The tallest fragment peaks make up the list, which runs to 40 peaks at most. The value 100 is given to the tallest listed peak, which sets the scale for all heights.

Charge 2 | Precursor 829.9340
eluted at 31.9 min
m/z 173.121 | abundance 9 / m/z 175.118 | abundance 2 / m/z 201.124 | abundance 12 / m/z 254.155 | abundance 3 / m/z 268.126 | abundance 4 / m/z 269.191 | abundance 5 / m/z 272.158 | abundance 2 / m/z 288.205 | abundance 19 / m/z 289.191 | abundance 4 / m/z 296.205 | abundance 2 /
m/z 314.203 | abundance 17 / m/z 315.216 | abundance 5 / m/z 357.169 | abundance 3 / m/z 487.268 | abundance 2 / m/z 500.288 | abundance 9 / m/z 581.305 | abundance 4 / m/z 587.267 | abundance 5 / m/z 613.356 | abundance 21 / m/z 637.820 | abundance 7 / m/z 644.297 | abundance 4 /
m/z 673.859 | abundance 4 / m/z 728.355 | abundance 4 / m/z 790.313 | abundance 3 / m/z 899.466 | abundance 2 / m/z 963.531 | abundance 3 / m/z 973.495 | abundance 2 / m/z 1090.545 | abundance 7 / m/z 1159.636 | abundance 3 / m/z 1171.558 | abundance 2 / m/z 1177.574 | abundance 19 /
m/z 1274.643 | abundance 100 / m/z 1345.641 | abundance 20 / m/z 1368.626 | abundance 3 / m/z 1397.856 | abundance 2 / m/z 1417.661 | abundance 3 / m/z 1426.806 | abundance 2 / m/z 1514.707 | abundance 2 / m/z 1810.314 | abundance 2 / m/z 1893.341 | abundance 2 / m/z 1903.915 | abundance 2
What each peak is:
y1+ +R 175.12
y2+ +L 288.21
y4+ +PD 500.29
y5+ +L 613.36
y9+ 1090.55
y10+ +S 1177.57
y11+ +P 1274.64
y11++ 637.82
b2+ +SI 201.12
b3+ +I 314.20
Likeliest peptide: SIIAPSTFNDLPDLR (confidence 0.99)
Modifications: none
Formula: C74H119N19O24
Calculated monoisotopic mass: 1657.8675 Da
Error: -8.5 ppm
Bond coverage: 9 of 14
Observed mass: 1657.853 Da

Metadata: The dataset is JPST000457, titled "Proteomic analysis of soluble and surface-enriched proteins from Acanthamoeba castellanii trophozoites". Conditions of this sample: organism: Acanthamoeba castellanii; material: trophozoite cells; method: SDS-PAGE gel bands, nanoESI LC-MS/MS. The proteins underwent trypsin digestion.